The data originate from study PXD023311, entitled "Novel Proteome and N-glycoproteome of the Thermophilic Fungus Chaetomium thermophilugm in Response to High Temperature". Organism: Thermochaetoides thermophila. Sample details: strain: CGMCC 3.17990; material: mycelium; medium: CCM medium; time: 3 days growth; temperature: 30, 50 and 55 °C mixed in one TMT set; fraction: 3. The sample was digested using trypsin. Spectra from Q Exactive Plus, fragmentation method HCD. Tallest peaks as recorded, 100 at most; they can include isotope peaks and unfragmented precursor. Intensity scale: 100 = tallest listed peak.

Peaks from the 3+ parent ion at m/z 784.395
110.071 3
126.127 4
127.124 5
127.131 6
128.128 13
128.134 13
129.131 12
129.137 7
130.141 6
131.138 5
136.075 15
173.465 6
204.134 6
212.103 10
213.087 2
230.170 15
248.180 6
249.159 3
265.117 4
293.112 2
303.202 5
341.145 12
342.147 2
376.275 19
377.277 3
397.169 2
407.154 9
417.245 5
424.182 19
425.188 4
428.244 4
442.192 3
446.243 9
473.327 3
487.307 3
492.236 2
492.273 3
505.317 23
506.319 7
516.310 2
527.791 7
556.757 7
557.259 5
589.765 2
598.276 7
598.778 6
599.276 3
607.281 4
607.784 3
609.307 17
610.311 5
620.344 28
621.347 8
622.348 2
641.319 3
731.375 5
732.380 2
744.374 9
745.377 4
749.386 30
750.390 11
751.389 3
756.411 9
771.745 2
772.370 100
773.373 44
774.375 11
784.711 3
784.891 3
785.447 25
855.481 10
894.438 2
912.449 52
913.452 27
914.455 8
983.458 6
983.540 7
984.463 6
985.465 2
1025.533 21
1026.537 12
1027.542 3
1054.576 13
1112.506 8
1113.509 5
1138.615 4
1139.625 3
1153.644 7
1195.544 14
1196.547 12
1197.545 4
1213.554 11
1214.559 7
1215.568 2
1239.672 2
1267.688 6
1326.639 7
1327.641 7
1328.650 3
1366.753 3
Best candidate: (+229.16)-TDYYPNETLIYEDEK(+229.16)
Posterior probability: 99%
Close rivals: -
Chemical formula: C101[13C]8H161N19[15N]2O36; Theoretical neutral mass: 2350.1622 Da; Share of listed intensity explained: 76%; Bond coverage: 12 of 14; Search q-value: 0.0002; Taxon: Chaetomium thermophilum; Measured neutral mass: 2350.163 Da; Order not shown by the fragments: T1-D2, P5-N6
Annotated peaks: {"772.370": "b4", "912.449": "y5", "773.373": "b4 iso1", "749.386": "y4", "620.344": "y3", "913.452": "y5 iso1", "505.317": "y2", "1025.533": "y6", "376.275": "y1", "609.307": "b3", "136.075": "Imm-Y", "230.170": "intact tag", "1195.544": "b8-18", "128.134": "reporter ion", "128.128": "reporter ion", "129.131": "reporter ion", "1196.547": "b8-18 iso1", "341.145": "PNE internal", "1026.537": "y6 iso1", "750.390": "y4 iso1", "774.375": "b4 iso2", "1213.554": "b8", "212.103": "PN internal", "446.243": "b2", "744.374": "a4", "621.347": "y3 iso1", "1112.506": "b7", "914.455": "y5 iso2", "1214.559": "b8 iso1", "129.137": "reporter ion", "1326.639": "b9", "1327.641": "b9 iso1", "506.319": "y2 iso1", "984.463": "b6 iso1", "983.458": "b6", "130.141": "reporter ion", "127.131": "reporter ion", "127.124": "reporter ion", "731.375": "y4-18", "131.138": "reporter ion", "1113.509": "b7 iso1", "610.311": "b3 iso1", "1197.545": "b8-18 iso2", "265.117": "YE-28 internal", "126.127": "reporter ion", "1138.615": "y7", "745.377": "a4 iso1", "1027.542": "y6 iso2", "442.192": "PNET internal", "487.307": "y2-18", "377.277": "y1 iso1", "751.389": "y4 iso2", "1328.650": "b9 iso2", "1139.625": "y7 iso1", "732.380": "y4-18 iso1", "293.112": "YE internal", "894.438": "y5-18", "622.348": "y3 iso2", "985.465": "b6 iso2", "1239.672": "y8", "342.147": "PNE internal iso1", "1215.568": "b8 iso2"}